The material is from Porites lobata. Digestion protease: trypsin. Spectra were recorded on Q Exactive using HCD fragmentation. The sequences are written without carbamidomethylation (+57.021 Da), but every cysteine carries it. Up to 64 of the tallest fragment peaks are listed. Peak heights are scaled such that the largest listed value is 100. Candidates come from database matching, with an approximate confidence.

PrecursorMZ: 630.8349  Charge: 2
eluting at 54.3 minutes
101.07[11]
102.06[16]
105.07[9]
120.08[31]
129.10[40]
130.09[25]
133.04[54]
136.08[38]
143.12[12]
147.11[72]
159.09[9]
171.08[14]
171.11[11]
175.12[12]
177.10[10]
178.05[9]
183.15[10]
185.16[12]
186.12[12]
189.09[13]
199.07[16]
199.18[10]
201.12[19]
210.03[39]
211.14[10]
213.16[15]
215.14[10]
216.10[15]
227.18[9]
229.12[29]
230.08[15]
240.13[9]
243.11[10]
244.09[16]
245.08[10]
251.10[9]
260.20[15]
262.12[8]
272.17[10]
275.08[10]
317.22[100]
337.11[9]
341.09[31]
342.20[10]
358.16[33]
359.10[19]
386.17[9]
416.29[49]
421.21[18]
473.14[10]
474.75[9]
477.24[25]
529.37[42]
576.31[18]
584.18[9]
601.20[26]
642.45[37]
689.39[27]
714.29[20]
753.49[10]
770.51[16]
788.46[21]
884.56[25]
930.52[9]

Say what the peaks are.
317.22: y3+, 147.11: y1+, 133.04: imm. C(cam), 416.29: y4+, 529.37: y5+, 129.10: y1-H2O+, 642.45: y6+, 601.20: b5-H2O+, 130.09: y1-NH3+, 884.56: y8+, 714.29: b6-H2O+, 359.10: b3-H2O+, 102.06: a1+, 199.07: b2-H2O+, 770.51: y7+, 260.20: y2+, 189.09: a2+, 101.07: imm. Q, 473.14: b4-H2O+, 753.49: y7-NH3+

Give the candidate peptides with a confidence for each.
ESCNQLLVGLK
P(correct): 0.99
Competing matches: n/a

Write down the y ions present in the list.
y1, y2, y3, y4, y5, y6, y7 and y8.

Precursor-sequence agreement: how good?
Computed m/z 630.8345, giving +0.7 ppm error.